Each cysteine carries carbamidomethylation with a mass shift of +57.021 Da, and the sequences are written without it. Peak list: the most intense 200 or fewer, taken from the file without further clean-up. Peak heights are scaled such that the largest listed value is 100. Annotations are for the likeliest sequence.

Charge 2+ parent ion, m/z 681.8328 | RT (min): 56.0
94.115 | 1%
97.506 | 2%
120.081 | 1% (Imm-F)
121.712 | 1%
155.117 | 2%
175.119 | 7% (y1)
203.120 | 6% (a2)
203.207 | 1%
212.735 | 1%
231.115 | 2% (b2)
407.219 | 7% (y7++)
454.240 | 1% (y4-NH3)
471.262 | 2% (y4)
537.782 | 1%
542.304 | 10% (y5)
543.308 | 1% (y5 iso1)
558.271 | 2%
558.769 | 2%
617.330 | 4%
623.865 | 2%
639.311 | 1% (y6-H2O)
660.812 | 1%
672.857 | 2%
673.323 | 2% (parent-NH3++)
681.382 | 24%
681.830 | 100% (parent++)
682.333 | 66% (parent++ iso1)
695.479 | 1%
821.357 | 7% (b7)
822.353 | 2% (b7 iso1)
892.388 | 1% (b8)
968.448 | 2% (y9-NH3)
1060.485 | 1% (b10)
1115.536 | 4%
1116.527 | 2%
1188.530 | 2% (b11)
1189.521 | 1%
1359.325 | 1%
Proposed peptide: VMFGDRDAPAQR
Chance of being right: 0.99
Modified residues: none
Chemical formula: C57H91N19O18S
Precursor mass error: +0.0 ppm
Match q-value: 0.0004
Residues the ladder does not order: V1-M2, F3-D5, R6-D7, P9-A10

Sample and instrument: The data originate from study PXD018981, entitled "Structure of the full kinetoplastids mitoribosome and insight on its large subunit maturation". The study covers Leishmania tarentolae and Trypanosoma cruzi cruzi. The enzyme used for digestion was trypsin. Measurements were performed with Q Exactive as the instrument.